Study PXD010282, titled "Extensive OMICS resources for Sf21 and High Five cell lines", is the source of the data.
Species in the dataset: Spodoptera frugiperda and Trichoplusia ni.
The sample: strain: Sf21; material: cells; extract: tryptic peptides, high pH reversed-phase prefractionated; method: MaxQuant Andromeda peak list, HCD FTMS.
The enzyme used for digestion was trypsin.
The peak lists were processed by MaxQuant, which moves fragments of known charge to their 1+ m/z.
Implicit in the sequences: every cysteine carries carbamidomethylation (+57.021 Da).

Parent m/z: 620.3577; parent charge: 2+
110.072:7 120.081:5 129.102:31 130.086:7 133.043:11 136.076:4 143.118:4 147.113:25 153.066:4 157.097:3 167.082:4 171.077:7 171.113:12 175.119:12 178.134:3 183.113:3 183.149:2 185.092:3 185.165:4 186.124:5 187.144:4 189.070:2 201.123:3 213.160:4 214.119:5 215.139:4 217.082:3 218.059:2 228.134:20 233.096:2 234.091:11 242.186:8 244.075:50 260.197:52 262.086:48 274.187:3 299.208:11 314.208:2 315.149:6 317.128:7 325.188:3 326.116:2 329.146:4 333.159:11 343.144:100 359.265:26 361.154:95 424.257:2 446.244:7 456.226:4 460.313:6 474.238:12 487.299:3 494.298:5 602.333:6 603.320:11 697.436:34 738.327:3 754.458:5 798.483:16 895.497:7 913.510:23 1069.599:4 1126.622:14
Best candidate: IGGVDTPINVVR - secure, 99%
Modified residues: none
Monoisotopic mass: 1238.6983 Da
Precursor mass error: +2.1 ppm
Precursor neutral mass: 1238.701 Da
Annotated peaks:
a2 143.118
b2 171.113
y1 175.119
b3 228.134
y2 274.187
y4 487.299
y6 697.436
y7 798.483
y8-H2O 895.497
y8 913.510
y10 1069.599
y11 1126.622